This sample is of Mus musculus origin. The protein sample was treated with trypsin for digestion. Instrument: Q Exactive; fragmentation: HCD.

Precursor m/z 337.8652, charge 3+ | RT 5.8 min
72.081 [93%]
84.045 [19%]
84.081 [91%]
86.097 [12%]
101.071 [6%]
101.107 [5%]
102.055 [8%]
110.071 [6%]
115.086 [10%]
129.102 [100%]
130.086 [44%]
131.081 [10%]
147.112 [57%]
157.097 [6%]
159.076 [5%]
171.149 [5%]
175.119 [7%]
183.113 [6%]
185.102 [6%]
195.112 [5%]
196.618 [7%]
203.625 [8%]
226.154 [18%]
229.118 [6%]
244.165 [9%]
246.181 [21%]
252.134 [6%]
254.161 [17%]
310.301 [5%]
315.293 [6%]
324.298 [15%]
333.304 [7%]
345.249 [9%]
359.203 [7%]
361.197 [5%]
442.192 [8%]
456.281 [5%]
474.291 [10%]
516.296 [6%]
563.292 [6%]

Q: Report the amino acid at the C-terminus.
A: K = lysine.

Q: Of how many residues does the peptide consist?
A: A total of 9 residues.

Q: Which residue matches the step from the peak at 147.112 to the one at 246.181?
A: gap=99.069; residue=valine (V); residue mass=99.068

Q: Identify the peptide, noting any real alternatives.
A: PKPSQEVVK, confident

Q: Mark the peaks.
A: 72.081 imm(V), 84.045 imm(E-H2O), 84.081 imm(K-NH3), 101.071 imm(Q), 101.107 imm(K), 102.055 imm(E), 129.102 y1-H2O, 130.086 y1-NH3, 147.112 y1, 196.618 b4-H2O 2+, 226.154 b2, 246.181 y2, 345.249 y3, 442.192 int. PSQE, 456.281 y4-H2O, 474.291 y4

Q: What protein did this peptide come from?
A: Histone-lysine N-methyltransferase Smyd1 (Smyd1, P97443), residues 295 to 303.

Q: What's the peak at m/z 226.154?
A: mz=226.154; ion=b2; description=the first 2 residues (PK), charge 1+

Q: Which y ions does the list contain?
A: y1, y2, y3 and y4.